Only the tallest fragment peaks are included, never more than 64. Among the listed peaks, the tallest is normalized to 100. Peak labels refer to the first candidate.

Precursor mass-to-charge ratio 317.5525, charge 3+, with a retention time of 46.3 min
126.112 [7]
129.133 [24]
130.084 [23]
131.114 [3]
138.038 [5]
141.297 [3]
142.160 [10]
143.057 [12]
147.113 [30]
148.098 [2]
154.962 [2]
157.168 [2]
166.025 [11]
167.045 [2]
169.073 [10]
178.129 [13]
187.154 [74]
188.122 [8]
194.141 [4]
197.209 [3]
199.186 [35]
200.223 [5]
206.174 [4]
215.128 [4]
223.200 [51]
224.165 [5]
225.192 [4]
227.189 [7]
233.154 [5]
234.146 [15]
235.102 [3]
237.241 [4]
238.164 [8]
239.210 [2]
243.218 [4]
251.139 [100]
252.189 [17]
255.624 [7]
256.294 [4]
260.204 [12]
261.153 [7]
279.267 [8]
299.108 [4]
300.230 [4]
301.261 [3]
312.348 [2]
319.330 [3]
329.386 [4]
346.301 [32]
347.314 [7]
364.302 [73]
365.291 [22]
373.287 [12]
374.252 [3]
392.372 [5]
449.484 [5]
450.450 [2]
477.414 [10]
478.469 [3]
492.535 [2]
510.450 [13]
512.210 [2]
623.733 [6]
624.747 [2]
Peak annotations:
- y1-NH3+, 130.084
- y1+, 147.113
- y2+, 260.204
- a3+, 300.230
- y3+, 373.287
Peptide matches:
1. TLILHLLK (90%)
Theoretical neutral mass: 949.6324 Da | Bond coverage: 3 of 7 | Residues the ladder does not order: T1-H5

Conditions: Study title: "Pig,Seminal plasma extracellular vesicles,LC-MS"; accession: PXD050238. Organism: Sus scrofa domesticus. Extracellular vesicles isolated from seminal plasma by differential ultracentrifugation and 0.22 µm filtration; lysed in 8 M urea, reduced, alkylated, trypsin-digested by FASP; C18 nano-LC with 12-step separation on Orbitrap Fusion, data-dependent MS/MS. The peptides result from digestion with trypsin. Which instrument and fragmentation? Orbitrap Fusion and HCD.